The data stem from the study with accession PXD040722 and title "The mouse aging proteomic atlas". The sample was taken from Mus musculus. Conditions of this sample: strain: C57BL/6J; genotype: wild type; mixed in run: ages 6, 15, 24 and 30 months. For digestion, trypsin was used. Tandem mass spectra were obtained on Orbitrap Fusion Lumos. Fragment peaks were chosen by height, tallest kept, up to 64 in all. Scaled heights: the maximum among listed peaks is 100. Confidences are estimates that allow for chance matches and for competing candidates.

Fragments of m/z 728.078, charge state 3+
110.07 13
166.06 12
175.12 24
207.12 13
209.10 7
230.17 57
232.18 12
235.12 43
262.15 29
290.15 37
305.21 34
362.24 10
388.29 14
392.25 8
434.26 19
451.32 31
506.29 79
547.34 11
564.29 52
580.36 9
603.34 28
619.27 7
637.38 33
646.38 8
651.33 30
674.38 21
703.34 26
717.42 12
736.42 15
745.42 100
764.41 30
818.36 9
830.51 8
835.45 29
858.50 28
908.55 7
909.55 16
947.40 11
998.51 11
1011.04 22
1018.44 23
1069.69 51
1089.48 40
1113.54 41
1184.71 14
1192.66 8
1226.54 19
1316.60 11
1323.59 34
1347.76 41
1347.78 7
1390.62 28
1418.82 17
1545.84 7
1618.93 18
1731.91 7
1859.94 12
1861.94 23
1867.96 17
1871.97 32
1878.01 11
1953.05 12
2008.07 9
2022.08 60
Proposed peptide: (tmtpro)-GSDSIAYDK(tmtpro)GEK(tmtpro) (confidence 99%)
Modified residues: a TMTpro tag on the N-terminus, a TMTpro tag on K9 and a TMTpro tag on K12
Molecular formula: C77[13C]21H159N17[15N]6O31
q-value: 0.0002
Protein match: Alpha-adducin (Add1, Q9QYC0)
Residues: 132-143
Neutral mass: 2181.212 Da
Stretches of unproven order: S2-D3
Annotated peaks: 451.32: y_1 +K(tmtpro) | 580.36: y_2 +E | 637.38: y_3 +G | 1069.69: y_4 +K(tmtpro) | 1184.71: y_5 +D | 1347.78: y_6 +Y | 1418.82: y_7 +A | 1618.93: y_9 +SI | 362.24: b_1 +(tmtpro)-G | 564.29: b_3 +SD | 651.33: b_4 +S | 764.41: b_5 +I | 835.45: b_6 +A | 998.51: b_7 +Y | 1113.54: b_8 +D | 1545.84: b_9 +K(tmtpro) | 1731.91: b_11 +GE | 736.42: a_5 | 305.21: intact tag